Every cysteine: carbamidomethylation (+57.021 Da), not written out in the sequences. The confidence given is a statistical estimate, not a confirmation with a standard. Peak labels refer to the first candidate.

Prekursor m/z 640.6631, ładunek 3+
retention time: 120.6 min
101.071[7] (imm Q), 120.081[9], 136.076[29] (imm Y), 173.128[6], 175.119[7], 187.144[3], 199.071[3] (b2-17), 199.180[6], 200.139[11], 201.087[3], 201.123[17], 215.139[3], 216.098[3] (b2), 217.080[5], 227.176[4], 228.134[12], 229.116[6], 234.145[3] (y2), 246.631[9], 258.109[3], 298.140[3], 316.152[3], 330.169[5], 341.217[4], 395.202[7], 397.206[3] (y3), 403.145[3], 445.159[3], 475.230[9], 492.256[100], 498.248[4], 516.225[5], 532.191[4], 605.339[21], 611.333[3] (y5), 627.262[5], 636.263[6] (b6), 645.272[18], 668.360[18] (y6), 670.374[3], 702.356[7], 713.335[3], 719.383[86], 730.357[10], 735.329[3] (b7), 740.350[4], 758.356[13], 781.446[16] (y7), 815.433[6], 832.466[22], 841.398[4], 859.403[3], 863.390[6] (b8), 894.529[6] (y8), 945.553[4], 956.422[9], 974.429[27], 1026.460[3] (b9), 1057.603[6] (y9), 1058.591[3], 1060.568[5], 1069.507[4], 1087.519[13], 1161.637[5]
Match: SQDAAYVQYLIGLTYSK (0.99)
Modified residues: none; Elemental formula: C88H134N20O28; Bonds covered: 10 of 16; Neutral mass: 1918.967 Da
Further peaks fit a co-eluting peptide: LSDAEEITDLINLPGYR (3+, m/z 640.33): y1 at 175.119 | b2 at 201.123 | b3 at 316.152 | y3 at 395.202 | y4 at 492.256 | y5 at 605.339 | b6 at 645.272 | y6 at 719.383 | b7 at 758.356 | y7 at 832.466 | b8 at 859.403 | y8 at 945.553 | b9 at 974.429 | b10 at 1087.519

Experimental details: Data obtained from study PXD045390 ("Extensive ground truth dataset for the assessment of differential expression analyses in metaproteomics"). Digestion was done with trypsin. Mass spectrometer Orbitrap Exploris 480, fragmentation HCD.